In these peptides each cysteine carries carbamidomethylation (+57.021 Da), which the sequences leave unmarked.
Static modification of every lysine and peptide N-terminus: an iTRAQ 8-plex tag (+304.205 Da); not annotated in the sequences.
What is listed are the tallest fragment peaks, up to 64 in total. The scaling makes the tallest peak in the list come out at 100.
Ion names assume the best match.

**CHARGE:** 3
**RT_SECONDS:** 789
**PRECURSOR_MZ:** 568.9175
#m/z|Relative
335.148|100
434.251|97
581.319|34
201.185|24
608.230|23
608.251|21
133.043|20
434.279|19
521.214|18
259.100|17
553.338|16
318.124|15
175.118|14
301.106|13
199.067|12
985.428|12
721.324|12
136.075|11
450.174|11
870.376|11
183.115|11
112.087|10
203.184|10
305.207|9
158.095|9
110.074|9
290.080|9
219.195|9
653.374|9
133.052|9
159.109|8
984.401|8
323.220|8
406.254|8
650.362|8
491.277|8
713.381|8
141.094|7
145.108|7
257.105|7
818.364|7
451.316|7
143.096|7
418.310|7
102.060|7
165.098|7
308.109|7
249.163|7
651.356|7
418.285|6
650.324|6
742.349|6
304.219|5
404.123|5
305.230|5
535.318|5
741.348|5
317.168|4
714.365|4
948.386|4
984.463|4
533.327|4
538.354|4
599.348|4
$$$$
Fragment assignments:
335.15 → y2
434.25 → b1
581.32 → b2
133.04 → imm C(cam)
521.21 → y4
318.12 → y2-17
175.12 → y1
721.32 → y6
450.17 → y3
112.09 → imm R-17
290.08 → internal CE
406.25 → a1
404.12 → internal CEN
741.35 → b3
Potential peptides:
#1 EFCENLSADCR (99%)
Mods: only the fixed ones
Formula: C62[13C]7H109N20[15N]O25S2
Mass error: -14.3 ppm
Matched intensity: 45%
Bonds covered: 8 of 10
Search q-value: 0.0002
Species: Rattus norvegicus
Neutral mass: 1703.731 Da

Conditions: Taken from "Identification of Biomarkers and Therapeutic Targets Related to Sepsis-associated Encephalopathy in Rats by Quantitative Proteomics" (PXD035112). The biological source of the sample is Rattus norvegicus. Sample conditions: strain: Sprague-Dawley; material: whole brain tissue; time: 24 h after surgery; mixed groups: cecal ligation and puncture sepsis and sham surgery. Digestion: trypsin. Note that the instrument was TripleTOF 5600.